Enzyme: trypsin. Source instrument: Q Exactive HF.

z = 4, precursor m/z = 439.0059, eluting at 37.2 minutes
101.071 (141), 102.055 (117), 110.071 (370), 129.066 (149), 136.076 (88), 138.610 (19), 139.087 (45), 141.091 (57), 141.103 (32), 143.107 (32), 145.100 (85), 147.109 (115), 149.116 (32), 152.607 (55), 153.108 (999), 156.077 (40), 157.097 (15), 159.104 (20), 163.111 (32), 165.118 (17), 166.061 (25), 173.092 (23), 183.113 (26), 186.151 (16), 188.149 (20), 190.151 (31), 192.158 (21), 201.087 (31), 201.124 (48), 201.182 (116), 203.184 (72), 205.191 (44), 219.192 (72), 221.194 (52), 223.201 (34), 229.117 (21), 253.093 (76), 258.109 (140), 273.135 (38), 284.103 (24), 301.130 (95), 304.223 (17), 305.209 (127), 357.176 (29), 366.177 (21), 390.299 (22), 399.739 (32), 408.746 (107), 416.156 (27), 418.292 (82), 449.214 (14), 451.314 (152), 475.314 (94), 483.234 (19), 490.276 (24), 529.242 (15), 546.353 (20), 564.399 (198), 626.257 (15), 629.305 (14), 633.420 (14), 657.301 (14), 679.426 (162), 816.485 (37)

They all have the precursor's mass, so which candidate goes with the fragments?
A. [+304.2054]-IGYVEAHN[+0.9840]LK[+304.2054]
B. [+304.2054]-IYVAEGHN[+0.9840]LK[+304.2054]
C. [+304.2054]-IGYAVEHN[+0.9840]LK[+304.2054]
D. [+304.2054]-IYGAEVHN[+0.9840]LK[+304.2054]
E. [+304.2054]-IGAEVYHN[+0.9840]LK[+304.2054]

[+304.2054]-IGAEVYHN[+0.9840]LK[+304.2054], option E.

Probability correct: 0.99
Interpreted peaks:
mz,ion
451.314,y1
564.399,y2
679.426,y3
816.485,y4
408.746,y4^2+
490.276,y5^2+
418.292,b1
475.314,b2
546.353,b3
390.299,a1
258.109,int GAE
357.176,int GAEV
366.177,int HN[+0.9840]L
416.156,int YHN[+0.9840]
102.055,E immonium
110.071,H immonium
136.076,Y immonium
305.209,intact tag